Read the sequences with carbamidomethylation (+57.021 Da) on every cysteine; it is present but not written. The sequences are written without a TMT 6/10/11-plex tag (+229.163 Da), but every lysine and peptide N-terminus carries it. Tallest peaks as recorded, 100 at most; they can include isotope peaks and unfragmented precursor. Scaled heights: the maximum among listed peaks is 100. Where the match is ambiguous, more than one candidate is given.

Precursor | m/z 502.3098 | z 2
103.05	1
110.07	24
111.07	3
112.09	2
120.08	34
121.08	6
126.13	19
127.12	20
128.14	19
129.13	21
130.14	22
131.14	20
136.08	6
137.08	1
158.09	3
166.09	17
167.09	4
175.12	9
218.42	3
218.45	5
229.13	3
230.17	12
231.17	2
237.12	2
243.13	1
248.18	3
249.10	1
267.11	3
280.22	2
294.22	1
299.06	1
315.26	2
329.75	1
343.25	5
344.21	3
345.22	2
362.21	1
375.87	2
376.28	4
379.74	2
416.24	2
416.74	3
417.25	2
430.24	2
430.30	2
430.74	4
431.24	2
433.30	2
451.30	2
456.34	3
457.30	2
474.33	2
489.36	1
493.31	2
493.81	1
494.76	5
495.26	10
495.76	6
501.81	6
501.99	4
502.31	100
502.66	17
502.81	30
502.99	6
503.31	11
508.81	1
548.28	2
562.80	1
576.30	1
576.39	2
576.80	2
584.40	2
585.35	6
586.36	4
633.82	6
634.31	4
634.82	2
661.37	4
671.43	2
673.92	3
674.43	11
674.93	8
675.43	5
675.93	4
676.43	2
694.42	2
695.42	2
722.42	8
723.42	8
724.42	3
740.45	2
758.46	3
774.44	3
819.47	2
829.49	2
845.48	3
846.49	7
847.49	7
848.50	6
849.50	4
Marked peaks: y1 +R 175.12; y5 548.28; y6 +L 661.37; b1 +L 343.25; b2 +L 456.34; b3 +Q 584.40; b4 +S 671.43; b5 +S 758.46; b6 +A 829.49; y1-NH3 158.09; y2-NH3 229.13; b5-H2O 740.45; a1 315.26; prec-H2O^2+ 493.31; prec^2+ 502.31; R-NH3 immonium 112.09; tag ion 230.17; reporter ion 126.13; reporter ion 127.12; reporter ion 128.14; reporter ion 129.13; reporter ion 130.14; reporter ion 131.14; tag ion iso1 231.17; prec-H2O^2+ iso1 493.81; prec^2+ iso1 502.81; prec^2+ iso2 503.31
Proposed sequence: LLQSSAR
How sure: 90%
Calculated mass: 1002.6025 Da; Share of listed intensity explained: 49%; Bond coverage: 6 of 6; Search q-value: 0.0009; From protein: Regulatory associated protein of MTOR, complex 1 (Rptor, D3ZDU2); Position in protein: 497-503; Protein's organism: Rattus norvegicus; Order not shown by the fragments: none

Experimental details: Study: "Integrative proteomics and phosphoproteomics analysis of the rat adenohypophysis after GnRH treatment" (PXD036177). Organism(s): Rattus norvegicus. Digestion: trypsin. Run on Q Exactive HF, fragmented with HCD.